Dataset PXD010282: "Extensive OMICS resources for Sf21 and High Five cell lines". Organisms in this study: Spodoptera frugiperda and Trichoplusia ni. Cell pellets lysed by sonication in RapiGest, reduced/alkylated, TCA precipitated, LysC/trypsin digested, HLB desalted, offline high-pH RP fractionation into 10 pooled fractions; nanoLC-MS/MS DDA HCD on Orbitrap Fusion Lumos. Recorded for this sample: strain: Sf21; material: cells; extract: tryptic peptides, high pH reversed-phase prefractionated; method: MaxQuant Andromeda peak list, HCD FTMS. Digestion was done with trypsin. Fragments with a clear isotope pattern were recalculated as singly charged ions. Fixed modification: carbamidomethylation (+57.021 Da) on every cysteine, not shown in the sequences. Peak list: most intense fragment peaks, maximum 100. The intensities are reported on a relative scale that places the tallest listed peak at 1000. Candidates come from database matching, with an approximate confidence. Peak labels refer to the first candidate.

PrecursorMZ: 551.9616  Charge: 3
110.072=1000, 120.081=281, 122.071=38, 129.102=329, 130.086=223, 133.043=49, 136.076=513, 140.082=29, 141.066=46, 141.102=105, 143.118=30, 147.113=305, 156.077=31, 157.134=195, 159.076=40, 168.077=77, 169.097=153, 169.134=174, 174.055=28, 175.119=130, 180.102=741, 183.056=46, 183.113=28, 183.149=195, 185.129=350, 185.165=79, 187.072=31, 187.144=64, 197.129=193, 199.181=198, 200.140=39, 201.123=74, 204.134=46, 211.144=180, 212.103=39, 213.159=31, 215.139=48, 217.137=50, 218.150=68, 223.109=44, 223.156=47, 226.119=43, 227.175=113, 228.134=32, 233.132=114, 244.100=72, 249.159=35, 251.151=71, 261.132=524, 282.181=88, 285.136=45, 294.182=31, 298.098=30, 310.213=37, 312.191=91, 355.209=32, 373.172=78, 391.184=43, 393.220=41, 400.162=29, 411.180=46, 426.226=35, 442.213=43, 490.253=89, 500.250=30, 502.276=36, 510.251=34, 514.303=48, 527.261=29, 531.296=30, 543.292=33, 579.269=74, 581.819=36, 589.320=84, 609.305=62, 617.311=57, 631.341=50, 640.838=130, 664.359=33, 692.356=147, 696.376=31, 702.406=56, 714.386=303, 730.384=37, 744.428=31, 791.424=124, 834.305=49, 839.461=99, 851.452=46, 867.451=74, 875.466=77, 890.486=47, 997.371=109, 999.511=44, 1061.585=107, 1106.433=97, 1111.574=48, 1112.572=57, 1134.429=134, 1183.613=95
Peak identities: y_1 147.113, y_3 391.184, y_4 490.253, y_5 589.320, y_6 702.406, y_7 839.461, y_8 999.511, y_8^2 500.250, y_9 1112.572, y_10 1183.613, y_11^2 640.838, b_2 261.132, y_1-H2O 129.102, y_1-NH3 130.086, y_3-H2O 373.172, b_2-CH4SO 197.129, b_3-CH4SO 310.213, a_2 233.132, int. LPA 282.181, int. LCH 411.180, int. PALC 442.213, int. CHLV 510.251, int. PALCH 579.269, int. PALCHL 692.356, imm(H) 110.072, imm(C(cam)) 133.043
Proposed sequence: LM[Oxidation]LPALCHLVVEDK (almost certain)
PTMs: oxidation on M2 | Calculated mass: 1652.8630 Da | Precursor mass error: -0.0 ppm | Backbone bonds with an ion: 11 of 13 | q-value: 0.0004 | Order taken from the database: L1-M2, E12-D13